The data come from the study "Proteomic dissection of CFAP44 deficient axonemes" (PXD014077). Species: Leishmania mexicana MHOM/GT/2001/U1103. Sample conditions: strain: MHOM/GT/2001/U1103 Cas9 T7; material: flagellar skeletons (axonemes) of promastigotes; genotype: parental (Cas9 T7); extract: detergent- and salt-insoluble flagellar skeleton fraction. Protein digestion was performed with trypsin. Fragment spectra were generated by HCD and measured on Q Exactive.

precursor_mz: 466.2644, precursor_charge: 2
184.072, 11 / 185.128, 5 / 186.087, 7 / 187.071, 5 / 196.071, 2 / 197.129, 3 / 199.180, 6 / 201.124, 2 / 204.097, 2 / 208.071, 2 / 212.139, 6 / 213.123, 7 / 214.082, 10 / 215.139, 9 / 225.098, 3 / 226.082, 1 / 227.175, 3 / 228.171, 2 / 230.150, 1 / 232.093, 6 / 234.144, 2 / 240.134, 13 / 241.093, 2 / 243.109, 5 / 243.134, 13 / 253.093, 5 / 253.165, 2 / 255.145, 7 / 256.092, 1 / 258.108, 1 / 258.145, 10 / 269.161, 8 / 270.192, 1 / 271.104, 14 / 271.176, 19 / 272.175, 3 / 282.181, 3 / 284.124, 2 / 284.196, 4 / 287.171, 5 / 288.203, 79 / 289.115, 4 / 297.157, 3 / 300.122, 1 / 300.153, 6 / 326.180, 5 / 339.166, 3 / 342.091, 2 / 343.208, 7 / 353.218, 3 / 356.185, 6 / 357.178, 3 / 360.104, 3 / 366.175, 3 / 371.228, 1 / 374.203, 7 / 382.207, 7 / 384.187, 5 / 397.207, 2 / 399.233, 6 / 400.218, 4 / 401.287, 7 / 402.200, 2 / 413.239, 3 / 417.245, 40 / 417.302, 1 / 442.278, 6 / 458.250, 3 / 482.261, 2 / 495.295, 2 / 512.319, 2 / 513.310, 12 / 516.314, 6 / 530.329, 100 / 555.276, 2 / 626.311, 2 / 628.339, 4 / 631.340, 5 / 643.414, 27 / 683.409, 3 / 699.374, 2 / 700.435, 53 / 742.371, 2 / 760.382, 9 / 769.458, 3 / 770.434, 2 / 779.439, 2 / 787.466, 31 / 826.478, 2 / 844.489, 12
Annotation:
y2+: 288.203
y3+: 417.245
y4+: 530.329
y5+: 643.414
y6+: 700.435
y7+: 787.466
y8+: 844.489
b3+: 232.093
b4+: 289.115
b5+: 402.200
y2-H2O+: 270.192
y2-NH3+: 271.176
y3-H2O+: 399.233
y3-NH3+: 400.218
y4-H2O+: 512.319
y6-NH3+: 683.409
y7-H2O+: 769.458
y7-NH3+: 770.434
y8-H2O+: 826.478
b3-H2O+: 214.082
b4-H2O+: 271.104
b5-H2O+: 384.187
b7-H2O+: 626.311
a3+: 204.097
a5+: 374.203
internal LL-CO: 199.180
internal LE-CO: 215.139
internal LL: 227.175
internal SGL-H2O: 240.134
internal LE: 243.134
internal SGL: 258.145
internal GLL: 284.196
internal SGLL: 371.228
internal GLLE: 413.239
Suggested sequence: SGSGLLELR 99%
PTMs: none | Chemical formula: C39H70N12O14 | Monoisotopic mass: 930.5134 Da | Intensity explained: 69% | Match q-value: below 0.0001 | Protein match: Prohibitin (LMXM_16_1610, E9AQX4) | Position in protein: 227-235 | Precursor neutral mass: 930.514 Da | Order not shown by the fragments: L8-R9